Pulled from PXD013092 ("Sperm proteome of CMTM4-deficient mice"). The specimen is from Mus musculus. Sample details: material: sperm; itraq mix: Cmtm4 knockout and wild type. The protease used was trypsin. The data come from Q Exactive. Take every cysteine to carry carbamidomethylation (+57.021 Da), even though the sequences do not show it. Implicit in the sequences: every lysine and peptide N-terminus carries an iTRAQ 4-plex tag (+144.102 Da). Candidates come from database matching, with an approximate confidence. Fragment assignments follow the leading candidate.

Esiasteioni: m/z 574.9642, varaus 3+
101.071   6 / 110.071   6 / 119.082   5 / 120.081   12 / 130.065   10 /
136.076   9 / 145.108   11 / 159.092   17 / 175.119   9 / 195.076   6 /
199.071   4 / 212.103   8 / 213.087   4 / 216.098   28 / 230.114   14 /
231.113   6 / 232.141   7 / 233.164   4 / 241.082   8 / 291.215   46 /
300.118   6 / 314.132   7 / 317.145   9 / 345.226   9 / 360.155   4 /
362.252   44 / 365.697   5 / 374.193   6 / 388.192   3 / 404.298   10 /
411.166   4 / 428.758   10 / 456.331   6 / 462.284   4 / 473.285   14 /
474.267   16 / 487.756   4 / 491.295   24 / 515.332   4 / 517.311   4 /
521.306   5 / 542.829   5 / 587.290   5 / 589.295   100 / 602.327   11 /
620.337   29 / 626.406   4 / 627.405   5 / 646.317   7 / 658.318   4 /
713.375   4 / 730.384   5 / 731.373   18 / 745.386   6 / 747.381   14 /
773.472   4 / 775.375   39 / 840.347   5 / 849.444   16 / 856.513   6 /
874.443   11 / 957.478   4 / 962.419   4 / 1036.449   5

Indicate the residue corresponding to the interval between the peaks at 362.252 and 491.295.
A difference of 129.043 is observed; it matches glutamate (E), residue mass 129.043.

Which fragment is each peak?
291.215	y1
362.252	y2
491.295	y3
620.337	y4
849.444	y6
232.141	b1
345.226	b2
474.267	b3
589.295	b4
775.375	b5
874.443	b6
473.285	y3-18
602.327	y4-18
730.384	y5-18
731.373	y5-17
365.697	y5-18^2+
957.478	b7-18
747.381	a5
212.103	int(TQ-18)
230.114	int(TQ)
101.071	imm. Q
159.092	imm. W
145.108	tag ion

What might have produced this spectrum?
SIEDWVTQEEAK
P(correct): 99%

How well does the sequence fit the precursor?
Calculated m/z 574.9645 implies an error of -0.5 ppm.